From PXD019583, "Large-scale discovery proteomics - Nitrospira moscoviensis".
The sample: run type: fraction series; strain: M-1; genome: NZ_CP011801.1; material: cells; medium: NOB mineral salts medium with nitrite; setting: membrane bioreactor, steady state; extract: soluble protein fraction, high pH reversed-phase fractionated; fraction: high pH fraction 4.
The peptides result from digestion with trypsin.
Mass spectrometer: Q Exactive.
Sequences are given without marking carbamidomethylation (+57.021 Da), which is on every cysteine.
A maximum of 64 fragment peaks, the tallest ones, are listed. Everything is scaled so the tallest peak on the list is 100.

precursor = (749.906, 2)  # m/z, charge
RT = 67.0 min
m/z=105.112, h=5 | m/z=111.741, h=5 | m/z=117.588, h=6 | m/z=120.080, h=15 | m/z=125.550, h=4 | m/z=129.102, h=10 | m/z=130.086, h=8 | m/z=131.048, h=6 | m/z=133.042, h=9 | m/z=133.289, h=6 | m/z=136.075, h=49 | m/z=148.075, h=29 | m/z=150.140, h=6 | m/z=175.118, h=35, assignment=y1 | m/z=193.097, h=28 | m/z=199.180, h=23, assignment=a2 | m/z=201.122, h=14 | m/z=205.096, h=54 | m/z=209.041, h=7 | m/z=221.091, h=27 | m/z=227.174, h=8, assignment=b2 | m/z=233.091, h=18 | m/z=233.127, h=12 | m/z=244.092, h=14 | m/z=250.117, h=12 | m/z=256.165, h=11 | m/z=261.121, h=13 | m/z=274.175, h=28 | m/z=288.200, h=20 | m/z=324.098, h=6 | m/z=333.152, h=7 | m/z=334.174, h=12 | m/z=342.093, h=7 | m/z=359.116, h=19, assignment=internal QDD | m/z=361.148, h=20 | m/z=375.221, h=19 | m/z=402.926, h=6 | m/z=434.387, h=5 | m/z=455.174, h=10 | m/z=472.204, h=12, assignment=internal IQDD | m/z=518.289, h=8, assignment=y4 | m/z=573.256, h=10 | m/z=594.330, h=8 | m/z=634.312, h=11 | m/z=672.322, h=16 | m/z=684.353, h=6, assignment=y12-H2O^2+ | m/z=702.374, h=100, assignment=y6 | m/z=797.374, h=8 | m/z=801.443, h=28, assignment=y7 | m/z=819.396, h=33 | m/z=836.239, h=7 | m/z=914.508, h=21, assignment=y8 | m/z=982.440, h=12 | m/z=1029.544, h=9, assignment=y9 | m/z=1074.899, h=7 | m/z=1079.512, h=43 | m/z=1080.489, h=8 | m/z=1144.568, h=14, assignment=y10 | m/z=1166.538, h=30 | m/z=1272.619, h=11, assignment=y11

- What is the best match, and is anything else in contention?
  LIQDDLVPSTLER, high

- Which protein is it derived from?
  Uncharacterized protein (NITMOv2_0261, A0A0K2G6Z1), residues 32 to 44.

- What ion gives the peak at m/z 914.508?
  mz=914.508; ion=y8; description=the last 8 residues (LVPSTLER), charge 1+

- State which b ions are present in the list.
  b2.

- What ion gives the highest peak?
  The ion y6 gives the peak at m/z 702.374; it corresponds to the last 6 residues (PSTLER), charge 1+.